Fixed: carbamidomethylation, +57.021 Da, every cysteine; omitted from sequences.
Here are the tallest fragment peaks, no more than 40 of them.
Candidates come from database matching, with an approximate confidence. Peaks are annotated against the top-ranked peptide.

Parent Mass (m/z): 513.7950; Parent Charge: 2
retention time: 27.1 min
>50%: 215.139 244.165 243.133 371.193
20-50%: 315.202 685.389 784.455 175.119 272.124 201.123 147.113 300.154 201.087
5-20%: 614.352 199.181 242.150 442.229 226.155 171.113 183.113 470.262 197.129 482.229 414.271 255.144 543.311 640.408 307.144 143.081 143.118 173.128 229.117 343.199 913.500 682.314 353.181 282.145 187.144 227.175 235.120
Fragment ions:
m/z 147.113: y1
m/z 244.165: y2
m/z 315.202: y3
m/z 414.271: y4
m/z 543.311: y5
m/z 614.352: y6
m/z 685.389: y7
m/z 343.199: y7++
m/z 784.455: y8
m/z 913.500: y9
m/z 243.133: b2
m/z 226.155: y2-H2O
m/z 215.139: a2
m/z 143.081: int. AA
m/z 143.118: int. VA-CO
m/z 171.113: int. VA
m/z 201.087: int. AE
m/z 201.123: int. EV-CO
m/z 229.117: int. EV
m/z 242.150: int. VAA
m/z 272.124: int. AAE
m/z 282.145: int. EVA-H2O
m/z 300.154: int. EVA
m/z 371.193: int. EVAA
Candidate sequences:
1. IEVAAEVAPK, probability 0.99
Mods: none
Calculated monoisotopic mass: 1025.5757 Da
Precursor error: -0.3 ppm
Share of listed intensity explained: 78%
Bonds covered: 9 of 9
Protein's organism: Madurella mycetomatis
Termini: one end was not made by the enzyme
Stretches of unproven order: none

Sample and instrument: Derived from Madurella mycetomatis. The sample: strain: MM55; material: mycelia; treatment: iron limitation; time: 7 days; medium: iron-deplete yeast nitrogen base with glucose and glutamine, pH 6.5; extract: SDS lysate, FASP tryptic digest. Proteolysis was carried out with trypsin. Measured on Q Exactive (HCD).